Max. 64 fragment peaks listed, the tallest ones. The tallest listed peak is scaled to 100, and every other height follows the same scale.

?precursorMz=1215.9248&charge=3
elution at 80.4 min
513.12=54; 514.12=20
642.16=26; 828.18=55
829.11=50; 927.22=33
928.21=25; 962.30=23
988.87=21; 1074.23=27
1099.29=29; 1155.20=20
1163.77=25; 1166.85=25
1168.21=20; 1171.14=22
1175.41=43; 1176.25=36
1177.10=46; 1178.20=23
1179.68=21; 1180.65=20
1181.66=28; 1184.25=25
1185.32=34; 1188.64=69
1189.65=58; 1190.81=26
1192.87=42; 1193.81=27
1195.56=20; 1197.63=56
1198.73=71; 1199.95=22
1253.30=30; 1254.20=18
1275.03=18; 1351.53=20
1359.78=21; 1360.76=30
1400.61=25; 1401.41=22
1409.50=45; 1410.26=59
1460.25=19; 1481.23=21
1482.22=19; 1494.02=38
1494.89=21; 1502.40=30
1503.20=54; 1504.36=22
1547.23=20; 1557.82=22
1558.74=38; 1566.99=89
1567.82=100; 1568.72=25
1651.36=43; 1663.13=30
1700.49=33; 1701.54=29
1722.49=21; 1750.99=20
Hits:
  HALPSGEGANYGVDINTGGIADSFNNFVWEPAVVK (prob. 90%)
PTMs: none | Formula: C164H241N43O52 | Explained intensity: 39% | Bond coverage: 12 of 34 | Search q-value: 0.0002
Assignments: 513.12 y5+ | 514.12 y5+ isotope | 642.16 y6+ | 828.18 y7+ | 927.22 y8+ | 962.30 b20++ | 988.87 b21-H2O++ | 1074.23 y9+ | 1099.29 b23++ | 1188.64 y10+ | 1189.65 y10+ isotope | 1253.30 b13+ | 1254.20 b13+ isotope | 1275.03 y24++ | 1359.78 b27++ | 1400.61 b28-H2O++ | 1409.50 b28++ | 1502.40 b29++ | 1566.99 b30++ | 1651.36 b32++ or y14+ | 1663.13 y32++ | 1700.49 b33++ | 1722.49 y15+

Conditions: Proteins were cut into peptides with trypsin. Fragmentation: CID. Low-resolution MS/MS; allow 0.5 m/z on fragment masses.